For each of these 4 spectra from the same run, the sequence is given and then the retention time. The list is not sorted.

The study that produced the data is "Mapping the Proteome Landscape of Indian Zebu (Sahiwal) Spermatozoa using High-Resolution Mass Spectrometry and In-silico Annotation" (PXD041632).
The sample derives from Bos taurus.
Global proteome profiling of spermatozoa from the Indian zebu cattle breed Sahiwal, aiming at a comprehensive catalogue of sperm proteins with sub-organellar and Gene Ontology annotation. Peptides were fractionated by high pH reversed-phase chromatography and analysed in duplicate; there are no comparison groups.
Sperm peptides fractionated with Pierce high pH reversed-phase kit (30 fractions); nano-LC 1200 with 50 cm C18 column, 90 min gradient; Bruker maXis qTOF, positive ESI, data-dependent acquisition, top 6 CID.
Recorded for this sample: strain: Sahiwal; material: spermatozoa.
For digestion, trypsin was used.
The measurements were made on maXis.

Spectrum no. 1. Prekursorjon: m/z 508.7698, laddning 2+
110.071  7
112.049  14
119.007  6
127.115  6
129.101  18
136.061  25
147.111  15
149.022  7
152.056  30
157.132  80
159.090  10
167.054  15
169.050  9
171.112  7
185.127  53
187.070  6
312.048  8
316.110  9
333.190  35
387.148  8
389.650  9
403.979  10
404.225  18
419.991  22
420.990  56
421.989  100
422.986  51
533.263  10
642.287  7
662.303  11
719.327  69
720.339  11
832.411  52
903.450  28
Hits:
  LALGEEAWK (0.99)
Fragment ions:
110.071  7 <?>
112.049  14 <?>
119.007  6 <?>
127.115  6 <?>
129.101  18 <y1-18>
136.061  25 <?>
147.111  15 <y1>
149.022  7 <?>
152.056  30 <?>
157.132  80 <a2>
159.090  10 <immonium W>
167.054  15 <?>
169.050  9 <?>
171.112  7 <internal LG>
185.127  53 <b2>
187.070  6 <internal GE>
312.048  8 <?>
316.110  9 <internal GEE>
333.190  35 <y2>
387.148  8 <internal GEEA>
389.650  9 <?>
403.979  10 <?>
404.225  18 <y3>
419.991  22 <?>
420.990  56 <?>
421.989  100 <?>
422.986  51 <?>
533.263  10 <y4>
642.287  7 <?>
662.303  11 <y5>
719.327  69 <y6>
720.339  11 <?>
832.411  52 <y7>
903.450  28 <y8>
RT (min): 51.7

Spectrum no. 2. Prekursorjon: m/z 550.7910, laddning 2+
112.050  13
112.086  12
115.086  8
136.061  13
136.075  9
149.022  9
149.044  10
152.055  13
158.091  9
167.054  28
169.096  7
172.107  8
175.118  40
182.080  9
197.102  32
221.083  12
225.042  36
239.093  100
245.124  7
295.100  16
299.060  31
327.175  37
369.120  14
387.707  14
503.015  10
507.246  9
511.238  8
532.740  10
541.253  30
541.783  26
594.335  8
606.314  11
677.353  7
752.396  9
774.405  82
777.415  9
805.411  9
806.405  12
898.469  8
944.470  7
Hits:
  (+42.01)-AGRPAVSASSR (0.99)
Fragment ions:
112.050  13 <?>
112.086  12 <immonium R-17>
115.086  8 <?>
136.061  13 <?>
136.075  9 <?>
149.022  9 <?>
149.044  10 <?>
152.055  13 <?>
158.091  9 <y1-17>
167.054  28 <?>
169.096  7 <?>
172.107  8 <?>
175.118  40 <y1>
182.080  9 <?>
197.102  32 <?>
221.083  12 <?>
225.042  36 <?>
239.093  100 <?>
245.124  7 <y2-17>
295.100  16 <?>
299.060  31 <?>
327.175  37 <b3>
369.120  14 <?>
387.707  14 <y8^2+>
503.015  10 <?>
507.246  9 <y5>
511.238  8 <?>
532.740  10 <?>
541.253  30 <?>
541.783  26 <prec-18^2+>
594.335  8 <b6>
606.314  11 <y6>
677.353  7 <y7>
752.396  9 <b8>
774.405  82 <y8>
777.415  9 <?>
805.411  9 <?>
806.405  12 <?>
898.469  8 <?>
944.470  7 <?>
RT (min): 8.4

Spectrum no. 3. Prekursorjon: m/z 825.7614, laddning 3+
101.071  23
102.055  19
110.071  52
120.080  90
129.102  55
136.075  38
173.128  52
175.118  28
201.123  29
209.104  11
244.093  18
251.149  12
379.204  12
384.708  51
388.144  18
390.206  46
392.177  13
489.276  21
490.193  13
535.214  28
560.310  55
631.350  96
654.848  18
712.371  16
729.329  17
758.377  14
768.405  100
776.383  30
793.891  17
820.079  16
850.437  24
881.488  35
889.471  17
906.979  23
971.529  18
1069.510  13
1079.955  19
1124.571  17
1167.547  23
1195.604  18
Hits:
  SGENFKLLYDLADQLHAAVGASR (0.99)
Fragment ions:
101.071  23 <immonium Q>
102.055  19 <immonium E>
110.071  52 <immonium H>
120.080  90 <immonium F>
129.102  55 <?>
136.075  38 <immonium Y>
173.128  52 <?>
175.118  28 <y1>
201.123  29 <?>
209.104  11 <internal HA>
244.093  18 <internal EN>
251.149  12 <internal LH>
379.204  12 <internal QLH>
384.708  51 <y8^2+>
388.144  18 <b4>
390.206  46 <y4>
392.177  13 <internal LYD>
489.276  21 <y5>
490.193  13 <?>
535.214  28 <b5>
560.310  55 <y6>
631.350  96 <y7>
654.848  18 <y13^2+>
712.371  16 <y14^2+>
729.329  17 <?>
758.377  14 <b7-18>
768.405  100 <y8>
776.383  30 <b7>
793.891  17 <y15^2+>
820.079  16 <prec-17^3+>
850.437  24 <y16^2+>
881.488  35 <y9>
889.471  17 <b8>
906.979  23 <y17^2+>
971.529  18 <?>
1069.510  13 <?>
1079.955  19 <?>
1124.571  17 <y11>
1167.547  23 <b10>
1195.604  18 <y12>
RT (min): 81.3

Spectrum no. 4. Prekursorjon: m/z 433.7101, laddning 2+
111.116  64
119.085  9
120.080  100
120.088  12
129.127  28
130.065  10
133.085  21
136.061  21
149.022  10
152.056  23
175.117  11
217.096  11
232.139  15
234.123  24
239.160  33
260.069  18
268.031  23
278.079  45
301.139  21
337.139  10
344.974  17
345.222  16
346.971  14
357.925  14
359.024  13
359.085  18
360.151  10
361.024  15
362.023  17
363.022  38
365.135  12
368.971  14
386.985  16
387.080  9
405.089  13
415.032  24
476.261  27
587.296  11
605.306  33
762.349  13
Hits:
  NFEMLGR (0.99)
Fragment ions:
111.116  64 <?>
119.085  9 <?>
120.080  100 <immonium F>
120.088  12 <?>
129.127  28 <?>
130.065  10 <?>
133.085  21 <?>
136.061  21 <?>
149.022  10 <?>
152.056  23 <?>
175.117  11 <y1>
217.096  11 <?>
232.139  15 <y2>
234.123  24 <a2>
239.160  33 <?>
260.069  18 <?>
268.031  23 <?>
278.079  45 <?>
301.139  21 <?>
337.139  10 <?>
344.974  17 <?>
345.222  16 <y3>
346.971  14 <?>
357.925  14 <?>
359.024  13 <?>
359.085  18 <?>
360.151  10 <?>
361.024  15 <?>
362.023  17 <?>
363.022  38 <?>
365.135  12 <?>
368.971  14 <?>
386.985  16 <?>
387.080  9 <?>
405.089  13 <?>
415.032  24 <?>
476.261  27 <y4>
587.296  11 <y5-18>
605.306  33 <y5>
762.349  13 <?>
RT (min): 39.5